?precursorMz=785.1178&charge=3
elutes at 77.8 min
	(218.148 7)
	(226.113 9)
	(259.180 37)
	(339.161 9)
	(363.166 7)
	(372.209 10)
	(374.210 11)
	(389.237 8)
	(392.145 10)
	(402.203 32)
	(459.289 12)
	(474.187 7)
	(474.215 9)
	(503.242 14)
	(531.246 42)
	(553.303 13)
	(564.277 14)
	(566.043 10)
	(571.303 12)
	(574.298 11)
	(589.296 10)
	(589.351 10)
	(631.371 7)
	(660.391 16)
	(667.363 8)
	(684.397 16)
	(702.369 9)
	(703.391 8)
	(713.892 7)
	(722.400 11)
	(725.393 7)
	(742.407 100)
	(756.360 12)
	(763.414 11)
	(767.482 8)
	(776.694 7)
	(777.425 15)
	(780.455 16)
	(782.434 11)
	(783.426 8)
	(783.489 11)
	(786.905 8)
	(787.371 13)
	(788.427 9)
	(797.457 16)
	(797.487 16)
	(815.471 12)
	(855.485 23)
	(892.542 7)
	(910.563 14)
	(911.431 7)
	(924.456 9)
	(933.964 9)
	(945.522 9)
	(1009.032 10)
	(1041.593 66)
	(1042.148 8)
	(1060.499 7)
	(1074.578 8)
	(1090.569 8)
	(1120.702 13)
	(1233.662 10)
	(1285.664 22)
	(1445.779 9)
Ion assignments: 742.407 is y7; 855.485 is y8; 684.397 is b6; 797.487 is b7; 780.455 is b7-NH3; 910.563 is b8; 553.303 is b5-H2O; 1120.702 is b10; 459.289 is y4; 571.303 is b5; 722.400 is y13^2; 374.210 is PIY internal; 589.296 is PIYSQ internal; 1233.662 is y11; 667.363 is b6-NH3; 218.148 is y2; 725.393 is y7-NH3; 713.892 is y13-NH3^2; 892.542 is b8-H2O
Peptide: EITNLLILPIYSQLPADLQAK - 90%
Modified residues: none | Formula: C109H181N25O32 | Bond coverage: 9 of 20 | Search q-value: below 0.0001 | Observed mass: 2352.332 Da

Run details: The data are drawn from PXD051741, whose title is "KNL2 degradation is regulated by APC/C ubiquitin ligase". organism=Arabidopsis thaliana. Sample conditions: extract: IgG bead affinity purification, in-gel tryptic digest. Enzyme: trypsin. Acquisition instrument: maXis.